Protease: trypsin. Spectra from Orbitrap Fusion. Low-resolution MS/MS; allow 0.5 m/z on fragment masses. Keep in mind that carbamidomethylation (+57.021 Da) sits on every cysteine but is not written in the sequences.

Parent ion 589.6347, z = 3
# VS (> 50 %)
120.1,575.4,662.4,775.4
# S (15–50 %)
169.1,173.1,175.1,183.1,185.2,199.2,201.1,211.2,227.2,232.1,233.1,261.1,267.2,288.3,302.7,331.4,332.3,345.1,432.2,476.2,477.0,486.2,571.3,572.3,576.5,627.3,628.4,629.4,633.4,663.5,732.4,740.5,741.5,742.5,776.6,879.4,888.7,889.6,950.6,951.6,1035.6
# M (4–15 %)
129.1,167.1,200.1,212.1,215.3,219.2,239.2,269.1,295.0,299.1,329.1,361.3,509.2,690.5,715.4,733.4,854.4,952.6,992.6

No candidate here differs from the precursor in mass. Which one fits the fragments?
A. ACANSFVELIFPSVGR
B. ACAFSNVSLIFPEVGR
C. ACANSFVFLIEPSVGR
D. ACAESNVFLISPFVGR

(D)
b and y ions that find a matching peak: 11 for A, 7 for B, 6 for C and 16 for D.

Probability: 99%
Ion assignments:
120.1: imm F
175.1: y1
232.1: b2 or y2
288.3: y5^2
331.4: y3
432.2: b4
575.4: y5
576.5: y5 iso1
633.4: b6
662.4: y6
663.5: y6 iso1
732.4: b7
733.4: b7 iso1
775.4: y7
776.6: y7 iso1
879.4: b8
888.7: y8
889.6: y8 iso1
992.6: b9
1035.6: y9